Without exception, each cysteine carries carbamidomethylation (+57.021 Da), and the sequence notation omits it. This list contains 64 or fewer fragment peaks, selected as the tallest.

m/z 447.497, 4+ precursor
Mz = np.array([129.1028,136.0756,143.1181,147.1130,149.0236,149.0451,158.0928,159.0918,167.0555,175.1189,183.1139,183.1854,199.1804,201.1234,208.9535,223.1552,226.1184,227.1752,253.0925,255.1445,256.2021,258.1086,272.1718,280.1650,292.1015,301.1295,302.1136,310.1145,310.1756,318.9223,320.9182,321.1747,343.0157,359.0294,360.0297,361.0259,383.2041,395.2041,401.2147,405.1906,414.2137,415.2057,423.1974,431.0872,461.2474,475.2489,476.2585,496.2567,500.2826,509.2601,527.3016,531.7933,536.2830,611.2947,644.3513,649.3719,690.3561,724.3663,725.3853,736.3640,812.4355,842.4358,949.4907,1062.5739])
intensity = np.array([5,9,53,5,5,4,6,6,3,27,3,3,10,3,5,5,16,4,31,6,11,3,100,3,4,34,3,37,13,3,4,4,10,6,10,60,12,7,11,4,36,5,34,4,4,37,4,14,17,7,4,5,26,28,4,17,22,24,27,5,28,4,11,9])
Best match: DHGLLIYHIPQVEPR, probability 0.99
PTMs: none; Formula: C82H127N23O22; Matched intensity: 60%; Bond coverage: 12 of 14; Protein's organism: Homo sapiens; Precursor neutral mass: 1785.959 Da; Order taken from the database: D1-H2, P10-Q11
Peak labels: y1 = 175.1189; y2 = 272.1718; y3 = 401.2147; y4 = 500.2826; b2 = 253.0925; b3 = 310.1145; b4 = 423.1974; b5 = 536.2830; b6 = 649.3719; b7 = 812.4355; b8 = 949.4907; b8^2+ = 475.2489; b9 = 1062.5739; b9^2+ = 531.7933; b11^2+ = 644.3513; y1-NH3 = 158.0928; y2-NH3 = 255.1445; y3-H2O = 383.2041; b3-H2O = 292.1015; b4-H2O = 405.1906; a4 = 395.2041; int(LL-CO) = 199.1804; int(PQ) = 226.1184; int(LL) = 227.1752; int(YH) = 301.1295; int(IYH) = 414.2137; int(HIPQ) = 476.2585; int(LIYH) = 527.3016; imm(Y) = 136.0756

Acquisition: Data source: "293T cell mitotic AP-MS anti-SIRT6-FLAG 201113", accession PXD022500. The origin of the sample is Homo sapiens. Recorded for this sample: strain: HEK293T; material: cells; treatment: paclitaxel (mitotic arrest); time: mitosis; medium: DMEM with 10% fetal bovine serum; extract: anti-FLAG immunoprecipitation, in-gel digest. Proteolysis: trypsin. Instrument used: Q Exactive HF. Fragmentation used: HCD.